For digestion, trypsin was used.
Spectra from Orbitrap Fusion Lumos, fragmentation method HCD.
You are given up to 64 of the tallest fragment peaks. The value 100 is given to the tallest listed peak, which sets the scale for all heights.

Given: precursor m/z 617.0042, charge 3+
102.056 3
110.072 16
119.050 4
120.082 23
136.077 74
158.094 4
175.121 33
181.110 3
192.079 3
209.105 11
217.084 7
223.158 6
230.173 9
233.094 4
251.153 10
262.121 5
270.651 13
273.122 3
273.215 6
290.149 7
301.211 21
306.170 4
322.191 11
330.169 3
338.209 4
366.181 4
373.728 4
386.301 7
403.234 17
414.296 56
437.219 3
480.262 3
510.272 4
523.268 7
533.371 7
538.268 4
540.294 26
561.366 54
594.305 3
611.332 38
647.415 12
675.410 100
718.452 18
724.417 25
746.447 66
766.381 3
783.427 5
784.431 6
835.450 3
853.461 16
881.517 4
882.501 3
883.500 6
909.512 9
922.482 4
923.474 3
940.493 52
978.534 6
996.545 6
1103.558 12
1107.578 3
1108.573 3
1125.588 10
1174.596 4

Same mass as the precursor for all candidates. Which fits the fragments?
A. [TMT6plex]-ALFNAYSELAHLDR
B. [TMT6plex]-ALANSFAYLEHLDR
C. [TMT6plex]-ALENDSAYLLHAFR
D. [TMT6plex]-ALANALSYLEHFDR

[TMT6plex]-ALFNAYSELAHLDR, candidate A. Looking at matched b and y ions, we get 20 for A, 7 for B, 4 for C and 5 for D.

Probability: 99%
Ion assignments: 102.06: immonium E, 110.07: immonium H, 120.08: immonium F, 136.08: immonium Y, 158.09: y1-NH3, 175.12: y1, 181.11: int(AH-CO), 209.11: int(AH), 217.08: int(SE), 223.16: int(HL-CO), 230.17: tag ion, 251.15: int(HL), 262.12: int(FN), 270.65: y4^2+, 273.12: y2-NH3, 273.22: a1, 290.15: y2, 301.21: b1, 306.17: y5^2+, 322.19: int(LAH), 330.17: int(SEL), 366.18: int(HLD), 386.30: a2, 403.23: y3, 414.30: b2, 437.22: int(AHLD), 523.27: y4-NH3, 533.37: a3, 540.29: y4, 561.37: b3, 594.31: y5-NH3, 611.33: y5, 647.42: a4, 675.41: b4, 718.45: a5, 724.42: y6, 746.45: b5, 835.45: y7-H2O, 853.46: y7, 881.52: a6, 909.51: b6, 922.48: y8-H2O, 923.47: y8-NH3, 940.49: y8, 978.53: b7-H2O, 996.55: b7, 1103.56: y9, 1107.58: b8-H2O, 1108.57: b8-H2O isotope, 1125.59: b8, 1174.60: y10